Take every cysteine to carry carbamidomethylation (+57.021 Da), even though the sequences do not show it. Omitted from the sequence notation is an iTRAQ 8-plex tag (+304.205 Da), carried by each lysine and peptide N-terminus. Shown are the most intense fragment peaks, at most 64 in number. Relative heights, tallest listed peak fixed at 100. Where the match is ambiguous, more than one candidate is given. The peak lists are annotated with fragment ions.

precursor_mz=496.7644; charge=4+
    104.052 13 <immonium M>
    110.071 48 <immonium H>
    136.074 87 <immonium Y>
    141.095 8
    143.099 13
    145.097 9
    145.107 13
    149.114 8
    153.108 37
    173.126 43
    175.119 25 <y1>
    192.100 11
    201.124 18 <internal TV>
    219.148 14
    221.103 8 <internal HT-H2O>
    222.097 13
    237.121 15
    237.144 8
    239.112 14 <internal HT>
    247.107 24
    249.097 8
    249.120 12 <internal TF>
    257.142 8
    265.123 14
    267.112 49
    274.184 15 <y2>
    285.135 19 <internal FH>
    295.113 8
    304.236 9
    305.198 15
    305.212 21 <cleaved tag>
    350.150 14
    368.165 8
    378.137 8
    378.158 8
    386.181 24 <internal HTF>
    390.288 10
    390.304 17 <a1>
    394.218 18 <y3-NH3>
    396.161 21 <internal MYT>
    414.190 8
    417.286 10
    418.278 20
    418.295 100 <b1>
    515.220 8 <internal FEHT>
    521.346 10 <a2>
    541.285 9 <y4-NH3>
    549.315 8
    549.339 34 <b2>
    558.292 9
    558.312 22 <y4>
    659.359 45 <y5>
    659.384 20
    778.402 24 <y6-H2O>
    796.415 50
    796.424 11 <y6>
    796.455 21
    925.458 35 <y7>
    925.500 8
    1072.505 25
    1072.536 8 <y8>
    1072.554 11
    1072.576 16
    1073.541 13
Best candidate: IMYTVFEHTFHVR
Match confidence: very high
Other possibilities: none
Modifications: only the fixed ones; Calculated monoisotopic mass: 1983.0343 Da; Share of listed intensity explained: 53%; Cleavages seen: 9 of 12; Observed mass: 1983.028 Da; Residues whose order the peaks leave open: Y3-V5, F10-H11

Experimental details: The material is from Felis catus. Enzymatic digestion was performed using trypsin. MS instrument: TripleTOF 5600.